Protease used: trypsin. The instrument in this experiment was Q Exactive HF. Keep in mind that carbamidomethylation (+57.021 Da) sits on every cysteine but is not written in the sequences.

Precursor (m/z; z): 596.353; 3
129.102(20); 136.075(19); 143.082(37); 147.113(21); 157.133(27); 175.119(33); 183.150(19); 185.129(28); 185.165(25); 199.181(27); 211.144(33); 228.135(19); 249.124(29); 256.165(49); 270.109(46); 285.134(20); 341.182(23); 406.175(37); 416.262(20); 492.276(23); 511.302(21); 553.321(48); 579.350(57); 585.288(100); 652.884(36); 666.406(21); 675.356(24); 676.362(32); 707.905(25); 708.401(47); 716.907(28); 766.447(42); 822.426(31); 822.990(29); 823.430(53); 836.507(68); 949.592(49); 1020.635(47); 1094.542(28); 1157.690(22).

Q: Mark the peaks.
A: {"b2": 143.082, "int(AL-CO)": 157.133, "y1": 175.119, "int(AL)": 185.129, "int(VQ)": 228.135, "b3": 256.165, "int(FH)": 285.134, "y3": 416.262, "y13³⁺": 511.302, "y4": 553.321, "y10²⁺": 579.350, "y11²⁺": 652.884, "y5": 666.406, "y12-NH3²⁺": 708.401, "y12²⁺": 716.907, "y13²⁺": 766.447, "y14²⁺": 822.990, "y7": 836.507, "y8": 949.592, "y9": 1020.635, "y10": 1157.690}

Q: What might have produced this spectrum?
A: AALVQFHALGLLHQIR - 99%